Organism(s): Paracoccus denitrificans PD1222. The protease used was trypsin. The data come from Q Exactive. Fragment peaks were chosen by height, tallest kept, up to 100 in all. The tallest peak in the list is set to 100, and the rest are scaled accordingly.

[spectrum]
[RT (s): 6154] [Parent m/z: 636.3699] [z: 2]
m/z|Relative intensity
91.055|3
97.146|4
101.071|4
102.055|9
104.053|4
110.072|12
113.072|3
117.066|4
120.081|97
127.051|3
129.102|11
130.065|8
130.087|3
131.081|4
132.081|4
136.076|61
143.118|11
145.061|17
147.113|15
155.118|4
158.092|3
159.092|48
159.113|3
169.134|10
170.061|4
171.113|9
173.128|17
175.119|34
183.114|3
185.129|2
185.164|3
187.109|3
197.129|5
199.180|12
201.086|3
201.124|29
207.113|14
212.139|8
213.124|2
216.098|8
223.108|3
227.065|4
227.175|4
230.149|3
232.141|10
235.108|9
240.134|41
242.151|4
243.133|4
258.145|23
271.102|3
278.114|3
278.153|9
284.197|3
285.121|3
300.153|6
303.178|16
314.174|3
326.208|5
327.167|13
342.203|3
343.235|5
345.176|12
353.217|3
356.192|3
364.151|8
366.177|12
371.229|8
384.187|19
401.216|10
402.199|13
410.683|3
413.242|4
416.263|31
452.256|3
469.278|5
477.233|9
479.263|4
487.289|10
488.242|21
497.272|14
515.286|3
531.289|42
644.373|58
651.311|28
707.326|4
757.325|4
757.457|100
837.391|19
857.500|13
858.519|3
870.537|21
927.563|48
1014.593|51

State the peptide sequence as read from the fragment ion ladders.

The precursor m/z of 636.3699 at charge 2+ translates to a neutral mass of 1270.725 Da.

y series, read from the C-terminus, beginning at water plus a proton (19.018):
y1 175.119: +156.101 = R
y2 232.141: +57.022 = G
y3 303.178: +71.037 = A
y4 416.263: +113.085 = L/I
y5 531.289: +115.026 = D
y6 644.373: +113.084 = L/I
y7 757.457: +113.084 = L/I
y8 870.537: +113.080 = L/I
y9 927.563: +57.026 = G
y10 1014.593: +87.030 = S
Delta mass, final y ion to intact peptide (MH+): 257.14 = a gap that fits E + K, or R + T (order open)

We read the b series from the N-terminus, starting from a proton (1.007):
b2 145.061: +144.054 = a gap that fits G + S (order open)
b3 258.145: +113.084 = L/I
b4 345.176: +87.031 = S
b5 402.199: +57.023 = G
b6 515.286: +113.087 = L/I

From these steps alone: (144.054 Da)LSGLLLDLAGR. Each L may be isoleucine.

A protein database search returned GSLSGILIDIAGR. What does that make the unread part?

Gap 144.054 -> GS (144.053)
Its calculated mass is 1270.725 Da, and the precursor gives 1270.725.

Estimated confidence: very high, 99%
Annotation: 117.07 [a2], 127.05 [b2-H2O], 143.12 [int GI-CO], 145.06 [b2], 158.09 [y1-NH3], 171.11 [int GI], 173.13 [int SL-CO], 175.12 [y1], 183.11 [int SL-H2O], 185.13 [int IA], 199.18 [int IL-CO], 201.12 [int SL], 227.18 [int IL], 230.15 [a3], 232.14 [y2], 240.13 [b3-H2O], 242.15 [int IAG], 258.15 [b3], 284.20 [int GIL], 300.15 [int DIA], 303.18 [y3], 314.17 [y6-NH3 2+], 327.17 [b4-H2O], 342.20 [int LID], 345.18 [b4], 371.23 [int LSGI], 384.19 [b5-H2O], 402.20 [b5], 413.24 [int IDIA], 416.26 [y4], 487.29 [a6], 497.27 [b6-H2O], 515.29 [b6], 531.29 [y5], 644.37 [y6], 757.46 [y7], 870.54 [y8], 927.56 [y9], 1014.59 [y10]
Probable second peptide in the scan: YAELIYNGFWYSPER, charge 3, m/z 636.64; its peaks: 235.11 [b2], 364.15 [b3], 401.22 [y3], 477.23 [b4], 651.31 [y5], 837.39 [y6]